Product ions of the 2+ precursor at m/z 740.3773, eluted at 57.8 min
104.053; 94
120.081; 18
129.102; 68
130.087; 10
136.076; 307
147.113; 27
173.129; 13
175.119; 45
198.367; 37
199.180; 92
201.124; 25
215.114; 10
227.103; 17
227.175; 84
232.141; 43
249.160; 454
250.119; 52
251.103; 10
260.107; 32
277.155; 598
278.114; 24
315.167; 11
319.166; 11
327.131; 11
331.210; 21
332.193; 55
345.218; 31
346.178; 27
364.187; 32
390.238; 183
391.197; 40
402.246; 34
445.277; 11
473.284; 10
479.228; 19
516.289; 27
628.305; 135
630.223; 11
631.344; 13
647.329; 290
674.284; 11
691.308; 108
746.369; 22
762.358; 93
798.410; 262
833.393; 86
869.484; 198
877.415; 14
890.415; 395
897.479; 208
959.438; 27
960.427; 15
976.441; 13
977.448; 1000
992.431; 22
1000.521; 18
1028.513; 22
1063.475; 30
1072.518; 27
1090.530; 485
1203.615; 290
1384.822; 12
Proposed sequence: YLLLSGADMNAVGR
Confidence: 90%
Mods: none
Precursor mass error: -10.2 ppm
Intensity explained: 74%
Bonds covered: 12 of 13
Measured neutral mass: 1478.740 Da
Peaks accounted for: y1 175.12 | y2 232.14 | y3 331.21 | y4 402.25 | y5 516.29 | y6 647.33 | y7 762.36 | y8 833.39 | y9 890.42 | y10 977.45 | y11 1090.53 | y12 1203.62 | b2 277.16 | b3 390.24 | y2-NH3 215.11 | y10-H2O 959.44 | y10-NH3 960.43 | y11-H2O 1072.52 | a2 249.16 | int LS-CO 173.13 | int LL-CO 199.18 | int LS 201.12 | int LL 227.18 | imm M 104.05 | imm Y 136.08

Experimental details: This one is from Schistosoma mansoni. Conditions of this sample: material: esophageal fragment; time: adult, 45 days after mouse infection. The peptides come from proteins digested with trypsin.